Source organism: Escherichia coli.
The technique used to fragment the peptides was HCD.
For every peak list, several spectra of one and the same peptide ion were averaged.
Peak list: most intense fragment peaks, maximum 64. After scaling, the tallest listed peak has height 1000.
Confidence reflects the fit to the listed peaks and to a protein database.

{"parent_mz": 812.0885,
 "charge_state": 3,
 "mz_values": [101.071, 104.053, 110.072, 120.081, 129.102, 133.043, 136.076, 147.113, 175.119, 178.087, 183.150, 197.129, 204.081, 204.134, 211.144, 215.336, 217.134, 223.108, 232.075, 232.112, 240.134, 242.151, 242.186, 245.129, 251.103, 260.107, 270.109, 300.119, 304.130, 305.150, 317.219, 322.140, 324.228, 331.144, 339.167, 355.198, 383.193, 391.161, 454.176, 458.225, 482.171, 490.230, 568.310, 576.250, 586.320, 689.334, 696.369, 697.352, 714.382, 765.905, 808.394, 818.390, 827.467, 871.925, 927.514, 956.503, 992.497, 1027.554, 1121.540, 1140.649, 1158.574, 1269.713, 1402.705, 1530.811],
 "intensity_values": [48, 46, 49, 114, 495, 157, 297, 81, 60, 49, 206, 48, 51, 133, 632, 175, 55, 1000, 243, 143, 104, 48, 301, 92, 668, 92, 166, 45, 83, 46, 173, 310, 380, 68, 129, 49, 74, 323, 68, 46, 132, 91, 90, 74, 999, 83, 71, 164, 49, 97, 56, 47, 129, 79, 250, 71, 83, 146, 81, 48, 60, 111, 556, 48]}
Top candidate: SYAC(cam)VPLLKPFMAELQPGDLGK
Confidence: 0.99
Not ruled out: nothing close
Mods: carbamidomethylation on C4; Formula: C111H176N26O31S2; Monoisotopic mass: 2433.2436 Da; Order not shown by the fragments: S1-Y2, P6-L8, P10-F11, M12-A13, P17-D19
Identified fragments: 101.07 -> Q immonium, 104.05 -> M immonium, 120.08 -> F immonium, 129.10 -> y(1)-H2O, 133.04 -> C(cam) immonium, 136.08 -> Y immonium, 147.11 -> y(1), 183.15 -> internal PL-CO, 197.13 -> internal VP, 204.08 -> internal AC(cam)-CO, 204.13 -> y(2), 211.14 -> internal PL, 217.13 -> internal PF-CO, 223.11 -> a(2), 232.08 -> internal AC(cam), 232.11 -> internal C(cam)V-CO, 242.15 -> internal LQ, 242.19 -> internal LK, 245.13 -> internal PF, 251.10 -> b(2), 260.11 -> internal C(cam)V, 270.11 -> internal PGD, 304.13 -> b(3)-H2O, 317.22 -> y(3), 322.14 -> b(3), 324.23 -> internal PLL, 331.14 -> internal AC(cam)V, 383.19 -> internal PGDL, 454.18 -> a(4), 482.17 -> b(4), 568.31 -> y(6)-H2O, 576.25 -> internal PFMAE, 586.32 -> y(6), 689.33 -> internal PFMAEL, 696.37 -> y(7)-H2O, 697.35 -> y(7)-NH3, 714.38 -> y(7), 765.91 -> y(14)++, 827.47 -> y(8), 927.51 -> y(17)++, 956.50 -> y(9), 1158.57 -> y(11), 1402.71 -> y(13), 1530.81 -> y(14)